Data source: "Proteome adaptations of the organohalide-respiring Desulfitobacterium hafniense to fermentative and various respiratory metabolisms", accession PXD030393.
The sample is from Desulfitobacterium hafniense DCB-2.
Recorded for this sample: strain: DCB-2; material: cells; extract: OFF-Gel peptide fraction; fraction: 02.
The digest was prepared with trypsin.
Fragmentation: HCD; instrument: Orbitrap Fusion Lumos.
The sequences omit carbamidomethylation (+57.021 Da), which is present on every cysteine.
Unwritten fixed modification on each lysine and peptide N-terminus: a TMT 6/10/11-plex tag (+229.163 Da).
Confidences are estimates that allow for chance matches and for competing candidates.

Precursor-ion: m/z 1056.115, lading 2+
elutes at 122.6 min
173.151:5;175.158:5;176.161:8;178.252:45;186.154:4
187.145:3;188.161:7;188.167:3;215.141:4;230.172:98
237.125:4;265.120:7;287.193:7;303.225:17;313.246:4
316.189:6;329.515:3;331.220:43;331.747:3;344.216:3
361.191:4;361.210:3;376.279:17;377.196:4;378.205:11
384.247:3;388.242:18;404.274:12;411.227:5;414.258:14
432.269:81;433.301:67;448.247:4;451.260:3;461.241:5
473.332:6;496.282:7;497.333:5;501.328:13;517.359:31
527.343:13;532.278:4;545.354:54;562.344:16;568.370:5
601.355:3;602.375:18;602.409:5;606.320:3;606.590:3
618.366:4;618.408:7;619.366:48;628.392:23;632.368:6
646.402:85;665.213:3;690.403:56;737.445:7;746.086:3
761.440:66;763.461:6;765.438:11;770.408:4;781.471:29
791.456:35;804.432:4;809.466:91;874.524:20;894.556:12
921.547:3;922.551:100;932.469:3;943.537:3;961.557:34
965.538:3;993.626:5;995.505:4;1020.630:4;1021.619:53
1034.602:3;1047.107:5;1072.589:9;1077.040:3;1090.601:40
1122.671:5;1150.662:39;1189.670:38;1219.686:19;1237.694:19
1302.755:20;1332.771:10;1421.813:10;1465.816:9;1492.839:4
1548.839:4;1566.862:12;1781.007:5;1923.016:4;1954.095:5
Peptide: TTITYLVESIAAGEGK
Certainty: 99%
Modifications: only the fixed ones
Formula: C89[13C]8H161N19[15N]2O30
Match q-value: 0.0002
Source protein: UDP-N-acetylmuramoyl-L-alanyl-D-glutamate--2,6-diaminopimelate ligase (murE, B8FT61)
Residues: 120-135
Protein's organism: Desulfitobacterium hafniense
Residues whose order the peaks leave open: none
Annotation: int. TI-CO = 187.15, int. TI = 215.14, tag ion = 230.17, int. TY-CO = 237.13, int. TY = 265.12, a1 = 303.23, int. TIT = 316.19, b1 = 331.22, y1 = 376.28, int. ITY = 378.21, a2 = 404.27, b2-H2O = 414.26, b2 = 432.27, y2 = 433.30, a3 = 517.36, b3-H2O = 527.34, b3 = 545.35, y3 = 562.34, y4-H2O = 601.36, a4 = 618.41, y4 = 619.37, b4-H2O = 628.39, b4 = 646.40, y5 = 690.40, y6 = 761.44, a5 = 781.47, b5-H2O = 791.46, b5 = 809.47, y7 = 874.52, a6 = 894.56, b6 = 922.55, y8 = 961.56, a7 = 993.63, b7 = 1021.62, prec-H2O++ = 1047.11, y9-H2O = 1072.59, y9 = 1090.60, a8 = 1122.67, b8 = 1150.66, y10 = 1189.67, b9-H2O = 1219.69, b9 = 1237.69, y11 = 1302.76, b10-H2O = 1332.77, b11 = 1421.81, y12 = 1465.82, y13 = 1566.86, y15 = 1781.01